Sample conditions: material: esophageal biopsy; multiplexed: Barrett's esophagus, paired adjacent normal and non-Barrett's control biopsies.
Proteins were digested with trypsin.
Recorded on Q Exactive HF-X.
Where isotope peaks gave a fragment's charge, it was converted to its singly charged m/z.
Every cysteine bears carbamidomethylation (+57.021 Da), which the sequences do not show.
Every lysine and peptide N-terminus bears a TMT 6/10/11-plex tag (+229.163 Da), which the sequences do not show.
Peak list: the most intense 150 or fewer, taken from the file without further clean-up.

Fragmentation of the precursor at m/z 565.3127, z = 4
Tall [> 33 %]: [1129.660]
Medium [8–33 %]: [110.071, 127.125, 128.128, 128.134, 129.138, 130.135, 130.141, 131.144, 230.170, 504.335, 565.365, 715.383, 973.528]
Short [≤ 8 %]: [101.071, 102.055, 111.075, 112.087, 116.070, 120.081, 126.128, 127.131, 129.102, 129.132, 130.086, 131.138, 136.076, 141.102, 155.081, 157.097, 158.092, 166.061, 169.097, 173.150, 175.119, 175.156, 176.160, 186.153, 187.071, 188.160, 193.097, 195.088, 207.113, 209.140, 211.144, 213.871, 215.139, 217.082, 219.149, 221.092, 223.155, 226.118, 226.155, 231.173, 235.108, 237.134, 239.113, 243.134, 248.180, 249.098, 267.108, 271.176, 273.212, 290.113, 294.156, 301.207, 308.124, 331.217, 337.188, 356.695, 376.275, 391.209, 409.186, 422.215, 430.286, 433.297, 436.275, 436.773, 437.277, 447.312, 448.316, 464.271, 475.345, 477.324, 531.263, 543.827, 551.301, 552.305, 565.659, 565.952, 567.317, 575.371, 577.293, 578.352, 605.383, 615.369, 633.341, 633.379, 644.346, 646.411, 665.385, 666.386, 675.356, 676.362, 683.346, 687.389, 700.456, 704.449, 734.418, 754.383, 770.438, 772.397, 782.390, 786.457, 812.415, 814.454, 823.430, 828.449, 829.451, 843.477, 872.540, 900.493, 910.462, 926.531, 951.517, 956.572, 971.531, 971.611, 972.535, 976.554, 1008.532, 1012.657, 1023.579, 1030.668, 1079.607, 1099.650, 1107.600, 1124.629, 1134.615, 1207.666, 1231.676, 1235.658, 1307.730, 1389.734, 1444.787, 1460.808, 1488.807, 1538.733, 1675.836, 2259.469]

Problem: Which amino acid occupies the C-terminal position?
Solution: Lysine, i.e. K.

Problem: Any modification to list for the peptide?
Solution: Modifications to report: none.

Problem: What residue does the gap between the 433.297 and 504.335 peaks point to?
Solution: Gap 71.038: alanine (A), residue mass 71.037.

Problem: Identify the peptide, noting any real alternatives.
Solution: EGDIAVHGVQPGVHEAGK
Reliability: very high

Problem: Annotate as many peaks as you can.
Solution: 128.134 is tag reporter | 110.071 is imm(H) | 127.125 is tag reporter | 230.170 is whole tag | 128.128 is tag reporter | 130.135 is tag reporter | 131.144 is tag reporter | 715.383 is b5 | 130.141 is tag reporter | 129.138 is tag reporter | 504.335 is y3 | 127.131 is tag reporter | 531.263 is b3 | 126.128 is tag reporter | 633.379 is y4 | 376.275 is y1 | 1235.658 is b10 | 1023.579 is y8 | 1008.532 is b8 | 131.138 is tag reporter | 814.454 is b6 | 770.438 is y5 | 644.346 is b4 | 433.297 is y2 | 1107.600 is b9 | 1389.734 is b12 | 951.517 is b7 | 231.173 is whole tag M+1 | 422.215 is internal HGVQ | 1444.787 is y12 | 1134.615 is y9-NH3 | 129.132 is tag reporter | 294.156 is internal VHG | 101.071 is imm(Q) | 1079.607 is a9 | 331.217 is a1 | 111.075 is imm(H) M+1 | 786.457 is a6 | 1307.730 is y11 | 687.389 is a5 | 1460.808 is a13 | 1207.666 is a10 | 567.317 is y9-H2O++ | 1488.807 is b13 | 102.055 is imm(E) | 615.369 is y4-H2O | 926.531 is y7 | 391.209 is internal PGVH